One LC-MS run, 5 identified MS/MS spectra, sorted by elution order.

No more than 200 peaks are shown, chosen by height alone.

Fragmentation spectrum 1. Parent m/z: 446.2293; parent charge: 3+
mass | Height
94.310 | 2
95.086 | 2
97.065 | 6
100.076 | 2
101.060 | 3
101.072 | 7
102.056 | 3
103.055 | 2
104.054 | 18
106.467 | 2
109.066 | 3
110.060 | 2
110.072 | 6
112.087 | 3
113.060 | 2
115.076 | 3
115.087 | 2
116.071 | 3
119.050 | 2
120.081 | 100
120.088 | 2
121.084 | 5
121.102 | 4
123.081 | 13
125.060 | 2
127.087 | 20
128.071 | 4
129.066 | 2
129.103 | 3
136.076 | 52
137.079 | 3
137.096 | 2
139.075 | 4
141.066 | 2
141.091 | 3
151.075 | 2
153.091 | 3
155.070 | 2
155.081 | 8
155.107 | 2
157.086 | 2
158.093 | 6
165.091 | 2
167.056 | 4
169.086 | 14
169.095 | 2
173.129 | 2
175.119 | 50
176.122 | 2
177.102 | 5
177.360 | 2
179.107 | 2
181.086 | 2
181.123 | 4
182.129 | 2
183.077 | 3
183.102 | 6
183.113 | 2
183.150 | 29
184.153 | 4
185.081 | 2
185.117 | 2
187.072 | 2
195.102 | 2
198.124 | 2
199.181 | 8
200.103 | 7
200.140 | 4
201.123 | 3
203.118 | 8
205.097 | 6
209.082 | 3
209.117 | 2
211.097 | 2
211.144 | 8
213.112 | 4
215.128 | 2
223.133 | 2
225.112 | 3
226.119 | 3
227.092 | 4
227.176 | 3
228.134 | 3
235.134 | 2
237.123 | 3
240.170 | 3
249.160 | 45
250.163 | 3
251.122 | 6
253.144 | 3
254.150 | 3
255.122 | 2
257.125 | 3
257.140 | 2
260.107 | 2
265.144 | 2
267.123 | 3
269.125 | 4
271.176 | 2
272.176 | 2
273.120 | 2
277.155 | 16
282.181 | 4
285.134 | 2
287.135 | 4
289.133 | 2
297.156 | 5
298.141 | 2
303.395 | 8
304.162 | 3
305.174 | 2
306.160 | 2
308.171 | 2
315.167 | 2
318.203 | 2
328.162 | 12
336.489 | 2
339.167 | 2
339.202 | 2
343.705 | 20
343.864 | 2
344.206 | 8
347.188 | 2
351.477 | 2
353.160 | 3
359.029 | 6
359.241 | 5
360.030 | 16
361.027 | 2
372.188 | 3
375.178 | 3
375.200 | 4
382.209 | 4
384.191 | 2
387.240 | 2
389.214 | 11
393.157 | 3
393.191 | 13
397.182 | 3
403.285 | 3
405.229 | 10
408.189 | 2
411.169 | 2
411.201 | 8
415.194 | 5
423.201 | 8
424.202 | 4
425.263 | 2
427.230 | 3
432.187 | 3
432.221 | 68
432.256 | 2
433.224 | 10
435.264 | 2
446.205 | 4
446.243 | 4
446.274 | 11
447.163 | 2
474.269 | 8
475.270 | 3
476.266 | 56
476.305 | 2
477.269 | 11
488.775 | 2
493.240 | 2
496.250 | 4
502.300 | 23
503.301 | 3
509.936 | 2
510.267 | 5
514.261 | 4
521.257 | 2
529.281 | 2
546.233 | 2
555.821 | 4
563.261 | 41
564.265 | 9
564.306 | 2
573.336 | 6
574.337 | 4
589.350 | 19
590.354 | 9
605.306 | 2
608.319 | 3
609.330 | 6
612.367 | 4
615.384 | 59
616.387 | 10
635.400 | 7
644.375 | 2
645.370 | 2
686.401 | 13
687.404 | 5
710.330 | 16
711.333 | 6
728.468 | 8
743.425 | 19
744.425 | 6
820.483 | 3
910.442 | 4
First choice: AQQVSIFMGAER
Probability correct: 99%
Precursor neutral mass: 1335.666 Da | Order taken from the database: A1-Q2
Identified fragments: y1 = 175.12; y2 = 304.16; y3 = 375.20; y4 = 432.22; y5 = 563.26; y6 = 710.33; y8 = 910.44; b2 = 200.10; b3 = 328.16; b4 = 427.23; b5 = 514.26; y1-NH3 = 158.09; y2-NH3 = 287.14; y4-NH3 = 415.19; y5-NH3 = 546.23; b2-NH3 = 183.08; b5-H2O = 496.25; b6-H2O = 609.33; internal-MGA = 260.11; internal-QVS-H2O = 297.16; internal-QVS = 315.17; imm Q = 101.07; imm E = 102.06; imm M = 104.05; imm R-NH3 = 112.09; imm F = 120.08; imm F iso1 = 121.08; y1 iso1 = 176.12; y4 iso1 = 433.22; y5 iso1 = 564.27; y6 iso1 = 711.33

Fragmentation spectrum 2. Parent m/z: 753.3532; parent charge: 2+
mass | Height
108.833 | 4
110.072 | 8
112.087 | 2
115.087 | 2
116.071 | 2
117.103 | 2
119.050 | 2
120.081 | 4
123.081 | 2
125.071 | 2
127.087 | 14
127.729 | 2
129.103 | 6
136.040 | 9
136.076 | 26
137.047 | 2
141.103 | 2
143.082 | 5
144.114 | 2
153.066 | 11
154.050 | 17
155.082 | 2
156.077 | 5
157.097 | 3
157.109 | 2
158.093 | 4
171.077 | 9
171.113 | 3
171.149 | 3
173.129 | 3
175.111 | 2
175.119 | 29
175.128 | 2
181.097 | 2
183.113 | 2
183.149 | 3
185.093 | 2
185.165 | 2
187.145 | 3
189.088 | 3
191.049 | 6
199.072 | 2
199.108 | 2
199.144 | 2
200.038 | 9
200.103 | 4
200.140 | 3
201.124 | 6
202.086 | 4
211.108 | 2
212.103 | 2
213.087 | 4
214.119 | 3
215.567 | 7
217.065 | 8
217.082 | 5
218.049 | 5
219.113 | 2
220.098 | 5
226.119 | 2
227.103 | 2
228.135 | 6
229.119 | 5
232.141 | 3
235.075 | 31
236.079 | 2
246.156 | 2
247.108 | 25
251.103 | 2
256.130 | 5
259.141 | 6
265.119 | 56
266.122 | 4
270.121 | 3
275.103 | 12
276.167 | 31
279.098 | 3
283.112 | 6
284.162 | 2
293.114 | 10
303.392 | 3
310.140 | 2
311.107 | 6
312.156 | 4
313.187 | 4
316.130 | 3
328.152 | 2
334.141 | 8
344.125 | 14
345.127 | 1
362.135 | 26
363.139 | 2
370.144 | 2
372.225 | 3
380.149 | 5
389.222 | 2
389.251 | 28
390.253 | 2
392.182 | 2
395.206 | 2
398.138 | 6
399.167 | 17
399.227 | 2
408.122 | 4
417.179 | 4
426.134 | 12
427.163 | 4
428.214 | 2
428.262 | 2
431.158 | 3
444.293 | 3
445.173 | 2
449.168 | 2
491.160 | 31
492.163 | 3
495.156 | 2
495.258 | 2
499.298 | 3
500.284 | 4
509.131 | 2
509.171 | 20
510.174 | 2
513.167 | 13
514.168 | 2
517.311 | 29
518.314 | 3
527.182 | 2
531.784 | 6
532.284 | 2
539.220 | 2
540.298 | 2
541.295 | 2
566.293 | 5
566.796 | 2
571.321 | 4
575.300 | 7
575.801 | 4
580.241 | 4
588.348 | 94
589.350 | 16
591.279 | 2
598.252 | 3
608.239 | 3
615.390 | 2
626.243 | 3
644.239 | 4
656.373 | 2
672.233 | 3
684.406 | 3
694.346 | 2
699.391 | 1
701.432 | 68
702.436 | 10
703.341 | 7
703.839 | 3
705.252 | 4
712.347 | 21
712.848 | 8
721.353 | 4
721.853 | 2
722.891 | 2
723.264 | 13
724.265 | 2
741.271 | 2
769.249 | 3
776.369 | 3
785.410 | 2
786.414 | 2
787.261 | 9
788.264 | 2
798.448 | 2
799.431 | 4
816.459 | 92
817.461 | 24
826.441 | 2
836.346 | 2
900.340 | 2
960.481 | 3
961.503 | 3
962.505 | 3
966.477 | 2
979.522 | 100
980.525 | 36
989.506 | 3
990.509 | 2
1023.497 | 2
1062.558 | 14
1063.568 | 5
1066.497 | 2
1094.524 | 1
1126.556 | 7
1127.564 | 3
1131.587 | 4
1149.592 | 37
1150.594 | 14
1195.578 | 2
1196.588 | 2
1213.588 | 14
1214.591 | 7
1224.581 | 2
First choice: EYSM(ox)YDIAQITR
Probability correct: 99%
Precursor neutral mass: 1504.692 Da | Order taken from the database: E1-Y2
Identified fragments: y1 = 175.12; y2 = 276.17; y3 = 389.25; y4 = 517.31; y5 = 588.35; y6 = 701.43; y7 = 816.46; y8 = 979.52; y9 = 1126.56; y10 = 1213.59; b2 = 293.11; b3 = 380.15; b4 = 527.18; y1-H2O = 157.11; y1-NH3 = 158.09; y2-NH3 = 259.14; y3-NH3 = 372.23; y4-H2O = 499.30; y4-NH3 = 500.28; y5-NH3 = 571.32; y6-NH3 = 684.41; y7-H2O = 798.45; y7-NH3 = 799.43; y9-CH4SO = 1062.56; y10-CH4SO = 1149.59; y10-H2O = 1195.58; b2-H2O = 275.10; b3-H2O = 362.14; b4-H2O = 509.17; b5-CH4SO = 626.24; b5-H2O = 672.23; b6-CH4SO = 741.27; b6-H2O = 787.26; b7-H2O = 900.34; a2 = 265.12; parent-CH4SO++ = 721.35; internal-AQ = 200.10; internal-DI-CO = 201.12; internal-SM(ox)-H2O = 217.07; internal-DI = 229.12; internal-SM(ox) = 235.08; internal-YS = 251.10; internal-YD = 279.10; internal-M(ox)Y-CO = 283.11; internal-M(ox)Y = 311.11; internal-IAQ = 313.19; internal-YDI = 392.18; internal-YSM(ox) = 398.14; internal-M(ox)YD = 426.13; internal-DIAQ = 428.21; internal-SM(ox)YD = 513.17; internal-M(ox)YDI = 539.22; imm R-NH3 = 112.09; imm Y = 136.08; internal-SM(ox) iso1 = 236.08; a2 iso1 = 266.12; b3-H2O iso1 = 363.14; y3 iso1 = 390.25; b4-H2O iso1 = 510.17; internal-SM(ox)YD iso1 = 514.17; y4 iso1 = 518.31; y5 iso1 = 589.35; y6 iso1 = 702.44; parent-CH4SO++ iso1 = 721.85; b6-H2O iso1 = 788.26; y7 iso1 = 817.46; y8 iso1 = 980.53; y9-CH4SO iso1 = 1063.57; y9 iso1 = 1127.56; y10-CH4SO iso1 = 1150.59; y10-H2O iso1 = 1196.59; y10 iso1 = 1214.59

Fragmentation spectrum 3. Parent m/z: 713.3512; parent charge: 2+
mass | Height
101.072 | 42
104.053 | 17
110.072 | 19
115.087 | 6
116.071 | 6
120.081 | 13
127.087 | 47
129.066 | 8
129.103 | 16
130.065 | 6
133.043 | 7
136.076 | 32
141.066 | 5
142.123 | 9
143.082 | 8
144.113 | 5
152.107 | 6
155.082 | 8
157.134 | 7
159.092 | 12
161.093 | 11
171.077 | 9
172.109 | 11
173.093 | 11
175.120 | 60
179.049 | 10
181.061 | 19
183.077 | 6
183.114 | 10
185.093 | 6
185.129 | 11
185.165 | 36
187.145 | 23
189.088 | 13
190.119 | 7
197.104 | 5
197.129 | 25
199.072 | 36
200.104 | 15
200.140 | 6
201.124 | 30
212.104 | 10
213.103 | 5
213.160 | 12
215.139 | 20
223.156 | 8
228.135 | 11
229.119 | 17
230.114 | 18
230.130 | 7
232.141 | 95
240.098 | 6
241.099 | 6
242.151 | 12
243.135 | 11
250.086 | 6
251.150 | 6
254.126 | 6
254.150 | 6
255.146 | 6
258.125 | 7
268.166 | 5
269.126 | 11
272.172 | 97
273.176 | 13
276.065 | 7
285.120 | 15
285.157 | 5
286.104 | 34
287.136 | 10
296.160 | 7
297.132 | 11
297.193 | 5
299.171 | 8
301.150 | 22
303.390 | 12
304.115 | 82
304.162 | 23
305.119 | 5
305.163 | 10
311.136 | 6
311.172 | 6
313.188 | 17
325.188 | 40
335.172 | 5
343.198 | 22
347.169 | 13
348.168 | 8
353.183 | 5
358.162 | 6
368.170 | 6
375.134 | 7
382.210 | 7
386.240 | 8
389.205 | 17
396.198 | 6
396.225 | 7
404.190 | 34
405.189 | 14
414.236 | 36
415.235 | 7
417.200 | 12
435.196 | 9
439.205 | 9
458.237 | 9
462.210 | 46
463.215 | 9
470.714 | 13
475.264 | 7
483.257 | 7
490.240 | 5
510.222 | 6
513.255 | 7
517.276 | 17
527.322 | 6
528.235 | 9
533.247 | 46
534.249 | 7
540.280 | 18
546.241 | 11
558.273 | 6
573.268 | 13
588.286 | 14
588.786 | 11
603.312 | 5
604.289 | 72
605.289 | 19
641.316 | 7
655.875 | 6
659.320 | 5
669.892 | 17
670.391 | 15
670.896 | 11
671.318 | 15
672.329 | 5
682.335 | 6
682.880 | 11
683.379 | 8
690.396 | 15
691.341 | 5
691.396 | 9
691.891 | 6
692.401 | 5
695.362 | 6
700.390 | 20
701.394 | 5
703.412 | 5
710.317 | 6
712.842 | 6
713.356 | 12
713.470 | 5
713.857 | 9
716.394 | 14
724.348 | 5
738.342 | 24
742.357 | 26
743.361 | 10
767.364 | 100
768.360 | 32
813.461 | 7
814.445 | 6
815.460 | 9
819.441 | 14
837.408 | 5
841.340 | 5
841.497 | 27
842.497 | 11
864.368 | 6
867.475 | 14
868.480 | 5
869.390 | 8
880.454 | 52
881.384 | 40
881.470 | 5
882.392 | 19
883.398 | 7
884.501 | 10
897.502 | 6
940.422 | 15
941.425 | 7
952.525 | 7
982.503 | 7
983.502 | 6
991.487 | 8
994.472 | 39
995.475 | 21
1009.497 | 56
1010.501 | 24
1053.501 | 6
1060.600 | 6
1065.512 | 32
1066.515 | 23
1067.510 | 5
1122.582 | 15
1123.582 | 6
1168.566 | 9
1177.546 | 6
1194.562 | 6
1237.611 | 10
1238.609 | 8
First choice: TSDIELYSLGDGR
Probability correct: 99%
Precursor neutral mass: 1424.688 Da | Order taken from the database: T1-S2, Y7-S8
Identified fragments: y1 = 175.12; y2 = 232.14; y3 = 347.17; y4 = 404.19; y5 = 517.28; y7 = 767.36; y8 = 880.45; y9 = 1009.50; y10 = 1122.58; y11 = 1237.61; b2 = 189.09; b3 = 304.12; b4 = 417.20; b5 = 546.24; b6 = 659.32; b11 = 1194.56; y9-H2O = 991.49; b2-H2O = 171.08; b3-H2O = 286.10; b5-H2O = 528.24; b6-H2O = 641.32; a2 = 161.09; a4 = 389.21; internal-DIE = 358.16; imm Y = 136.08; b3 iso1 = 305.12; y9 iso1 = 1010.50; y10 iso1 = 1123.58; y11 iso1 = 1238.61

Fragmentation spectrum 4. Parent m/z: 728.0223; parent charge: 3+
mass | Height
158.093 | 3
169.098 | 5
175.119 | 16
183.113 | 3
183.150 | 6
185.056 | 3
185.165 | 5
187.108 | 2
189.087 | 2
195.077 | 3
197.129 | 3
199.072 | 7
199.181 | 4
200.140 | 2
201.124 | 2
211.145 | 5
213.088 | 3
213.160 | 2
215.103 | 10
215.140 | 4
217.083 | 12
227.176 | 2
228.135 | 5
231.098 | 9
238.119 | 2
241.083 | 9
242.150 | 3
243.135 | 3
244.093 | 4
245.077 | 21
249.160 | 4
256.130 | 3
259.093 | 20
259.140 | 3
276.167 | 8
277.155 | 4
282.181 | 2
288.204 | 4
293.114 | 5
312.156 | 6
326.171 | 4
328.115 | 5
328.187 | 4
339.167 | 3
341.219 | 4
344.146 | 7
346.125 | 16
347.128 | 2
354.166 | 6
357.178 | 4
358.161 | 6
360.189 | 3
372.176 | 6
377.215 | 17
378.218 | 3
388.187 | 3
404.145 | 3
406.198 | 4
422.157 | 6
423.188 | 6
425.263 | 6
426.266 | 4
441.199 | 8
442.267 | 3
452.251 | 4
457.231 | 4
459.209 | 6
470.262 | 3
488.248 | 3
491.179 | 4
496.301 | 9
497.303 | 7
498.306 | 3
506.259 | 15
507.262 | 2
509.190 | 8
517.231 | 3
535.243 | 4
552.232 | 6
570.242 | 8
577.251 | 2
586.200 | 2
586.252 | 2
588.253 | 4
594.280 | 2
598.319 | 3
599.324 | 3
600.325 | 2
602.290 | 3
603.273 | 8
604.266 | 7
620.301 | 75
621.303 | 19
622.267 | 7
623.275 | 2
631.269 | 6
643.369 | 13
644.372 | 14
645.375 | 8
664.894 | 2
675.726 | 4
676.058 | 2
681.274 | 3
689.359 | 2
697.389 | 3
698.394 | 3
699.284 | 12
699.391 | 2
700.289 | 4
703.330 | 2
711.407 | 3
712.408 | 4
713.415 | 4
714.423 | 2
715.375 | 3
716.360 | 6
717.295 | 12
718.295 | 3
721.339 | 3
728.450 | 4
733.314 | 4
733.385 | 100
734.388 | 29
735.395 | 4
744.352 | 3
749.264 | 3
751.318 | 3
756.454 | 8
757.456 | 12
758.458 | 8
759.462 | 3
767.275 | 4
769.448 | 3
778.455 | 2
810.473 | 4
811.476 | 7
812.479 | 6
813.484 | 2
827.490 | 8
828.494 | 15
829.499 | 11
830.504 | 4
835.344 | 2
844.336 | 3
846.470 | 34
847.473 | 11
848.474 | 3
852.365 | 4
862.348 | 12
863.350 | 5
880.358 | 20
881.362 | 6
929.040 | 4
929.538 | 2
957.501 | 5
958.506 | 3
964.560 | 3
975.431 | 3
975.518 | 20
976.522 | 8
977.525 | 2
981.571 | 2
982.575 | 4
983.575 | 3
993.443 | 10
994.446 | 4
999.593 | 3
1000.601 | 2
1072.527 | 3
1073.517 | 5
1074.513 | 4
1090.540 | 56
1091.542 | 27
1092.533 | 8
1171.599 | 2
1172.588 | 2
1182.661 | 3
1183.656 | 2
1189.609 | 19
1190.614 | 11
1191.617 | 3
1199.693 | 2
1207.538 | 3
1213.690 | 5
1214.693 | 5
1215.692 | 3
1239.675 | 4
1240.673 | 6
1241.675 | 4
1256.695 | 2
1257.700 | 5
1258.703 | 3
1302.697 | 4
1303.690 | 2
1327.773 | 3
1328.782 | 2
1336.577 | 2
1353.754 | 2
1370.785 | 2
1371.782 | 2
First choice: EEISEEYLVDEIINETTR
Probability correct: 99%
Precursor neutral mass: 2181.045 Da | Order taken from the database: none
Identified fragments: y1 = 175.12; y2 = 276.17; y3 = 377.22; y4 = 506.26; y5 = 620.30; y6 = 733.39; y7 = 846.47; y8 = 975.52; y9 = 1090.54; y10 = 1189.61; y11 = 1302.70; b2 = 259.09; b3 = 372.18; b4 = 459.21; b5 = 588.25; b6 = 717.30; b7 = 880.36; b8 = 993.44; b10 = 1207.54; b11 = 1336.58; y1-NH3 = 158.09; y2-NH3 = 259.14; y3-NH3 = 360.19; y4-H2O = 488.25; y5-H2O = 602.29; y5-NH3 = 603.27; y6-H2O = 715.38; y6-NH3 = 716.36; y8-H2O = 957.50; y9-H2O = 1072.53; y9-NH3 = 1073.52; y10-H2O = 1171.60; y10-NH3 = 1172.59; b2-H2O = 241.08; b3-H2O = 354.17; b4-H2O = 441.20; b5-H2O = 570.24; b6-H2O = 699.28; b7-H2O = 862.35; b8-H2O = 975.43; a2 = 231.10; a7 = 852.37; internal-IS-H2O = 183.11; internal-LV-CO = 185.17; internal-VD-CO = 187.11; internal-SE-CO = 189.09; internal-SE-H2O = 199.07; internal-II-CO = 199.18; internal-IN-CO = 200.14; internal-IS = 201.12; internal-LV = 213.16; internal-VD = 215.10; internal-EI-CO = 215.14; internal-SE = 217.08; internal-II = 227.18; internal-IN = 228.14; internal-EI = 243.14; internal-NE = 244.09; internal-DE = 245.08; internal-YL-CO = 249.16; internal-YL = 277.16; internal-EY = 293.11; internal-SEE-H2O = 328.12; internal-LVD = 328.19; internal-INE-H2O = 339.17; internal-IIN = 341.22; internal-VDE = 344.15; internal-SEE = 346.13; internal-INE = 357.18; internal-DEI = 358.16; internal-EYL-H2O = 388.19; internal-EEY-H2O = 404.15; internal-EYL = 406.20; internal-EEY = 422.16; internal-LVDE = 457.23; internal-EIIN = 470.26; internal-SEEY = 509.19; internal-EEYL = 535.24; internal-SEE iso1 = 347.13; y3 iso1 = 378.22; y4 iso1 = 507.26; y5 iso1 = 621.30; b6-H2O iso1 = 700.29; b6 iso1 = 718.30; y6 iso1 = 734.39; y6 iso2 = 735.40; y7 iso1 = 847.47; y7 iso2 = 848.47; b7-H2O iso1 = 863.35; b7 iso1 = 881.36; y8-H2O iso1 = 958.51; y8 iso1 = 976.52; y8 iso2 = 977.53; b8 iso1 = 994.45; y9-NH3 iso1 = 1074.51; y9 iso1 = 1091.54; y10 iso1 = 1190.61; y10 iso2 = 1191.62; y11 iso1 = 1303.69

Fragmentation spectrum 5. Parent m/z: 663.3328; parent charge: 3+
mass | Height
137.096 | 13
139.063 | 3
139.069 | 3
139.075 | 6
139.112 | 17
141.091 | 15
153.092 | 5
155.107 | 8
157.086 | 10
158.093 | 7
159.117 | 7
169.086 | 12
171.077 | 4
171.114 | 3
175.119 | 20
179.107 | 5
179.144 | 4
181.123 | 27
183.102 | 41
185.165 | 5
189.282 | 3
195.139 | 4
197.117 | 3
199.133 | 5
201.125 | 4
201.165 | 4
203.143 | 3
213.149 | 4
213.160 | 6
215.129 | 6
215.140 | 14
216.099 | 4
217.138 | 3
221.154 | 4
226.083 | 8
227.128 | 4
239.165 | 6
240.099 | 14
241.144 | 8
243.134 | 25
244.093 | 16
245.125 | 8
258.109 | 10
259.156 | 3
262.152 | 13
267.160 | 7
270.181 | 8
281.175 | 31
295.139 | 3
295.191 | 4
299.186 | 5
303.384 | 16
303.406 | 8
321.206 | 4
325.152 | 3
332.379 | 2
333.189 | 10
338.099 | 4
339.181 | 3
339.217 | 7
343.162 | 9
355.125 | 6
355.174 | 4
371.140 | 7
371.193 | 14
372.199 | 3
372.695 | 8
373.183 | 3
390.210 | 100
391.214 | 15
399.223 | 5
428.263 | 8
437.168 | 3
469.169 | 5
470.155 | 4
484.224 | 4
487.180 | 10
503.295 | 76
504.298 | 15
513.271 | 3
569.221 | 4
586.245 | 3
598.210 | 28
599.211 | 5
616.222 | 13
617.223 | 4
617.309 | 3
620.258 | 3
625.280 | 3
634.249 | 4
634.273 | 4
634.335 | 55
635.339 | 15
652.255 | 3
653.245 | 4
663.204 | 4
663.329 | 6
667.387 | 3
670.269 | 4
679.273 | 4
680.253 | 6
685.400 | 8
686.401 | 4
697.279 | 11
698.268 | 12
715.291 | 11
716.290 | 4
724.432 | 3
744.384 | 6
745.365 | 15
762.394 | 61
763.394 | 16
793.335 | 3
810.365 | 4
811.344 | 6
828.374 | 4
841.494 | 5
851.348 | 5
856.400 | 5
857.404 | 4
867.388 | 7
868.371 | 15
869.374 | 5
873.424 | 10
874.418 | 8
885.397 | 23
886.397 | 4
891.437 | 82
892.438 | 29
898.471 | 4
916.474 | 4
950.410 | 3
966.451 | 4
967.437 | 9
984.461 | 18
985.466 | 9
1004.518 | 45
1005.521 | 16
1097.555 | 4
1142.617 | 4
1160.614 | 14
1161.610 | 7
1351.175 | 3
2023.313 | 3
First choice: ENENEVLGVIEQMLGASR
Probability correct: 99%
Precursor neutral mass: 1986.977 Da | Order taken from the database: E1-N2, E3-N4
Identified fragments: y1 = 175.12; y2 = 262.15; y3 = 333.19; y4 = 390.21; y5 = 503.30; y6 = 634.34; y7 = 762.39; y8 = 891.44; y9 = 1004.52; y11 = 1160.61; b2 = 244.09; b4 = 487.18; b5 = 616.22; b6 = 715.29; b7 = 828.37; b8 = 885.40; b9 = 984.46; b10 = 1097.56; y1-NH3 = 158.09; y2-NH3 = 245.13; y4-H2O = 372.20; y4-NH3 = 373.18; y6-NH3 = 617.31; y7-H2O = 744.38; y7-NH3 = 745.37; y7-H2O++ = 372.70; y8-H2O = 873.42; b2-H2O = 226.08; b3-H2O = 355.13; b4-H2O = 469.17; b4-NH3 = 470.16; b5-H2O = 598.21; b6-H2O = 697.28; b6-NH3 = 698.27; b7-H2O = 810.37; b7-NH3 = 811.34; b8-H2O = 867.39; b8-NH3 = 868.37; b9-H2O = 966.45; b9-NH3 = 967.44; a2 = 216.10; a8 = 857.40; parent+++ = 663.33; internal-LG = 171.11; internal-VL-CO = 185.17; internal-VL = 213.16; internal-IE-CO = 215.14; internal-EQ-H2O = 240.10; internal-IE = 243.13; internal-EQ = 258.11; internal-VLG = 270.18; internal-NEV-H2O = 325.15; internal-NEV = 343.16; internal-IEQ = 371.19; internal-EVLG = 399.22; y4 iso1 = 391.21; y5 iso1 = 504.30; b5-H2O iso1 = 599.21; b5 iso1 = 617.22; y6 iso1 = 635.34; b6 iso1 = 716.29; y7 iso1 = 763.39; b8-NH3 iso1 = 869.37; b8 iso1 = 886.40; y8 iso1 = 892.44; b9 iso1 = 985.47; y9 iso1 = 1005.52; y11 iso1 = 1161.61

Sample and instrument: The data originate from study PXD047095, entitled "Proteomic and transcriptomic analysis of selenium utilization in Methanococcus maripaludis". This one is from Methanococcus maripaludis. Sample details: strain: JJ (DSM 2067); genome: CP026606; material: cells; medium: McSe medium. Digestion enzyme: trypsin. Fragmentation was carried out by HCD, with Q Exactive as the instrument.